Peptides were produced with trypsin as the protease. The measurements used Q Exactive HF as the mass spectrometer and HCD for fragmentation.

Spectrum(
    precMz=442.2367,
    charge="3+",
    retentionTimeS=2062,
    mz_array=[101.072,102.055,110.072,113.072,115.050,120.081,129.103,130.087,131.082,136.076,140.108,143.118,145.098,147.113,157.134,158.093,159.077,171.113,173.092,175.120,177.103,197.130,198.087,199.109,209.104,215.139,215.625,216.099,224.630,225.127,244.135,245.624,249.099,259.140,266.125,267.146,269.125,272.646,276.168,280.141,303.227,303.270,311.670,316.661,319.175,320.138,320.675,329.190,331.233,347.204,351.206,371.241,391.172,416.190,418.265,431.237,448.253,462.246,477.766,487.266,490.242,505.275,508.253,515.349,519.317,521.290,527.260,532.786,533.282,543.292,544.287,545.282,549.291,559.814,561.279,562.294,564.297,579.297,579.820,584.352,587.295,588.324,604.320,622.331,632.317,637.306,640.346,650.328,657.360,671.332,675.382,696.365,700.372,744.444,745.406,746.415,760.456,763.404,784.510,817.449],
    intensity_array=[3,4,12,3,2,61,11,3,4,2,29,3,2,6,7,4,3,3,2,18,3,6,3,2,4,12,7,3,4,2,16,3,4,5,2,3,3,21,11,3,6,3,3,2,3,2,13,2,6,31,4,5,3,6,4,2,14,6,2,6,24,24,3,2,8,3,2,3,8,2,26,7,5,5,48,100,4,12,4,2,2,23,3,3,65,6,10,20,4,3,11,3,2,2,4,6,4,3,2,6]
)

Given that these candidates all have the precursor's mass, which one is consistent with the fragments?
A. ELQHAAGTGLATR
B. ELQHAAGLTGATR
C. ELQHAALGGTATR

C; ELQHAALGGTATR.

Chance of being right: 0.99
Interpreted peaks:
| m/z | ion |
|---|---|
| 175.120 | y1 |
| 276.168 | y2 |
| 347.204 | y3 |
| 448.253 | y4 |
| 224.630 | y4^2 |
| 505.275 | y5 |
| 562.294 | y6 |
| 675.382 | y7 |
| 746.415 | y8 |
| 817.449 | y9 |
| 477.766 | y10^2 |
| 508.253 | b4 |
| 579.297 | b5 |
| 650.328 | b6 |
| 763.404 | b7 |
| 158.093 | y1-NH3 |
| 259.140 | y2-NH3 |
| 329.190 | y3-H2O |
| 215.625 | y4-H2O^2 |
| 487.266 | y5-H2O |
| 244.135 | y5-H2O^2 |
| 544.287 | y6-H2O |
| 272.646 | y6-H2O^2 |
| 532.786 | y11-H2O^2 |
| 533.282 | y11-NH3^2 |
| 225.127 | b2-H2O |
| 490.242 | b4-H2O |
| 245.624 | b4-H2O^2 |
| 561.279 | b5-H2O |
| 632.317 | b6-H2O |
| 316.661 | b6-H2O^2 |
| 745.406 | b7-H2O |
| 102.055 | a1 |
| 215.139 | a2 |
| 622.331 | a6 |
| 115.050 | internal-GG |
| 131.082 | internal-GT-CO |
| 143.118 | internal-LG-CO |
| 145.098 | internal-TA-CO |
| 159.077 | internal-GT |
| 171.113 | internal-LG |
| 173.092 | internal-TA |
| 198.087 | internal-GGT-H2O |
| 209.104 | internal-HA |
| 216.099 | internal-GGT |
| 266.125 | internal-QH |
| 280.141 | internal-HAA |
| 101.072 | imm(Q) |
| 110.072 | imm(H) |